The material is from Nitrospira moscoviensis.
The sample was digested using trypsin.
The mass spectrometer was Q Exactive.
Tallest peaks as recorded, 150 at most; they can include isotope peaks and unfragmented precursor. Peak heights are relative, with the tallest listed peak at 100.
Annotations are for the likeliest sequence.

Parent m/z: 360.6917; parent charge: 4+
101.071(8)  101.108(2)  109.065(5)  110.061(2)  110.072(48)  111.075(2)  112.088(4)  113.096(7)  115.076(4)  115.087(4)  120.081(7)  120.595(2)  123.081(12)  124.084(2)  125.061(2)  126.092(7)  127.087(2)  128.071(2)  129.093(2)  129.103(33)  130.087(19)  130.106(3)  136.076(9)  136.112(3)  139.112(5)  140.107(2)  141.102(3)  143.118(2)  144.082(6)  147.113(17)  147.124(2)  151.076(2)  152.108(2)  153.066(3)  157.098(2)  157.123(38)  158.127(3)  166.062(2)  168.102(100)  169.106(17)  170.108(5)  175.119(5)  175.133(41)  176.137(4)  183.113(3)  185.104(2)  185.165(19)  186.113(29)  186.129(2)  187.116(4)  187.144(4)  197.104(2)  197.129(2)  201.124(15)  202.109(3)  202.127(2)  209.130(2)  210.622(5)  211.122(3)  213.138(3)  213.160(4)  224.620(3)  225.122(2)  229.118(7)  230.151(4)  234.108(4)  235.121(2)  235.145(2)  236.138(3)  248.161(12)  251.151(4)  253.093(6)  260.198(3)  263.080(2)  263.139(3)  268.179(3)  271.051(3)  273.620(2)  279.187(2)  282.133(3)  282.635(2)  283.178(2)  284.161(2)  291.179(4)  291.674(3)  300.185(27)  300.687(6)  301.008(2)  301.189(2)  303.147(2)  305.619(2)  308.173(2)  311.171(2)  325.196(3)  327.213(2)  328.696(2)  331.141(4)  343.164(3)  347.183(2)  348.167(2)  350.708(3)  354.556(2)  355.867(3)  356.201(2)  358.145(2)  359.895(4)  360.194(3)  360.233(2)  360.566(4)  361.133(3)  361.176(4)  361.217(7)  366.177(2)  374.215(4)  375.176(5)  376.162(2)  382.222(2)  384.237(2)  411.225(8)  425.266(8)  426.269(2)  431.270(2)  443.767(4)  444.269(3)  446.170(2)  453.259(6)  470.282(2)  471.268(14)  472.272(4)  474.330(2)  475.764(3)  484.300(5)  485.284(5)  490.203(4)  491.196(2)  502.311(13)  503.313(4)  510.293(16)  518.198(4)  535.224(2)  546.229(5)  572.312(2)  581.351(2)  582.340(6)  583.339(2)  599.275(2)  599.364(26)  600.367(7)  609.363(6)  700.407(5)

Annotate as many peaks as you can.
ion	m/z
y1	147.11
y4	431.27
y5	502.31
y6	599.36
y6^2	300.19
y7	700.41
y7^2	350.71
y10^3	355.87
b3	375.18
y1-H2O	129.10
y1-NH3	130.09
y2-NH3	201.12
y5-NH3	485.28
y6-NH3	582.34
y6-NH3^2	291.67
b3-CH4SO	311.17
b3-NH3	358.15
b5-NH3^2	305.62
internal PAR	325.20
internal LHD	366.18
internal PARG	382.22
internal PARGA	453.26
imm K	101.11
imm H	110.07
imm R-NH3	112.09
imm H isotope	111.08
y1-H2O isotope	130.11
y2-NH3 isotope	202.13
y6^2 isotope	300.69
y6^2 2nd isotope	301.19
y10^3 isotope	356.20
y5 isotope	503.31
y6-NH3 isotope	583.34
y6 isotope	600.37

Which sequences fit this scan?
1. M(+15.99)NLHDLTPARGAK, 99%

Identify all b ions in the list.
b3.

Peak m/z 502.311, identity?
mz=502.311; ion=y5; description=the last 5 residues (ARGAK), charge 1+

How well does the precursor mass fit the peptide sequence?
theoretical_mz=360.6910; error=+1.8 ppm.

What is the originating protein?
Large ribosomal subunit protein uL15 (rplO, A0A0K2G9M5), residues 1 to 13.